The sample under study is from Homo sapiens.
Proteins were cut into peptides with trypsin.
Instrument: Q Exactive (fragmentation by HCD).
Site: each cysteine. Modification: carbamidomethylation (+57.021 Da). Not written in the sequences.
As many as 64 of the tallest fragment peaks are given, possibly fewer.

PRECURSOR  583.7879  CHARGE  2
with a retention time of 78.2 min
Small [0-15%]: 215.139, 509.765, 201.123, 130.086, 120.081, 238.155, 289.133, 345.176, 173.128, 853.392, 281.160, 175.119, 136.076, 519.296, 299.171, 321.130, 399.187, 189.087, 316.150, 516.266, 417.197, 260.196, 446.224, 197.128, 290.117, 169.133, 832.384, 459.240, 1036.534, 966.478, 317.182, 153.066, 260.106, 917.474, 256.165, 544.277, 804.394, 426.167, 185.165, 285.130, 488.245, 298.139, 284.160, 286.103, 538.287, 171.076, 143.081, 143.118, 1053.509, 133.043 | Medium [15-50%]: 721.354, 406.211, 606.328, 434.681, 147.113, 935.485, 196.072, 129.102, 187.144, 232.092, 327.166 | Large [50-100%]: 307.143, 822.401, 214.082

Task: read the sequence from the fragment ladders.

The precursor at m/z 583.7879 with charge 2+ has a neutral mass of 1165.561 Da.

y series (read from the C-terminus; start 19.018, water plus a proton):
y1 147.113: +128.095 = K
y2 307.143: +160.030 = C(+57.02)
y3 406.211: +99.068 = V
y4 519.296: +113.085 = L/I
y5 606.328: +87.032 = S
y6 721.354: +115.026 = D
y7 822.401: +101.047 = T
y8 935.485: +113.084 = L/I
y9 1036.534: +101.049 = T
How far from the last y ion to MH+? 130.03 = S with the terminal +43.01

For the b series, read from the N-terminus and start from a proton (1.007):
b2 232.092: +231.085 = a gap that fits A + C(+57.02) (order open)
b3 345.176: +113.084 = L/I
b4 446.224: +101.048 = T

This spectrum was matched to (+43.01)-STLTDSLVCK, which has a computed mass of 1165.565 Da. These steps cannot tell L from I.

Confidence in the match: fairly confident
Ions assigned:
129.102: y1-H2O
130.086: y1-NH3
133.043: immonium C(cam)
147.113: y1
173.128: SL-CO internal
187.144: TL-CO internal
197.128: TL-H2O internal
201.123: SL internal
214.082: b2-H2O
215.139: TL internal
232.092: b2
260.106: VC internal
289.133: y2-H2O
290.117: y2-NH3
298.139: DSL-H2O internal
307.143: y2
316.150: DSL internal
317.182: a3
327.166: b3-H2O
345.176: b3
406.211: y3
417.197: LTDS internal
446.224: b4
459.240: y8-H2O++
509.765: y9-H2O++
519.296: y4
606.328: y5
721.354: y6
804.394: y7-H2O
822.401: y7
917.474: y8-H2O
935.485: y8
1036.534: y9